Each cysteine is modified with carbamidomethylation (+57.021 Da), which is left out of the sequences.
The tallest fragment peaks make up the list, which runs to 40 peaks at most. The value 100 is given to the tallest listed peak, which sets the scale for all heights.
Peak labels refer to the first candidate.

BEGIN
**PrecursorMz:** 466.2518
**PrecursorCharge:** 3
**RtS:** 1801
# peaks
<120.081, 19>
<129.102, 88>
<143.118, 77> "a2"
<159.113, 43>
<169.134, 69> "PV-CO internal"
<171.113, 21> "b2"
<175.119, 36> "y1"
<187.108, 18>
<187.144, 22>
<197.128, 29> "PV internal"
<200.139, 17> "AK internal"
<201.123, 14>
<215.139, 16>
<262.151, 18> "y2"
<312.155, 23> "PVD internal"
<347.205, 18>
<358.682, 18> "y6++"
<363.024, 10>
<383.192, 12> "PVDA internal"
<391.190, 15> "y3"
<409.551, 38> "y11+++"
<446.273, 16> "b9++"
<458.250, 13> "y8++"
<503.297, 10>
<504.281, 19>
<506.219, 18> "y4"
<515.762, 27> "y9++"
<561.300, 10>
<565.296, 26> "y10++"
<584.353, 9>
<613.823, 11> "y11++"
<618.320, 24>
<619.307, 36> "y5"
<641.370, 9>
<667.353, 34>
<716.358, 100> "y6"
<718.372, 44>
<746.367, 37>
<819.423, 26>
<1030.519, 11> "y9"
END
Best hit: GIPVDAKPLDESR
Estimated probability: 99%
Modified residues: none | Formula: C60H101N17O21 | Monoisotopic mass: 1395.7358 Da | Explained intensity: 57% | Precursor neutral mass: 1395.734 Da

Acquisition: The analysed material came from Frankia alni ACN14a. The sample: strain: ACN14a. Protease used: trypsin. MS used: Q Exactive.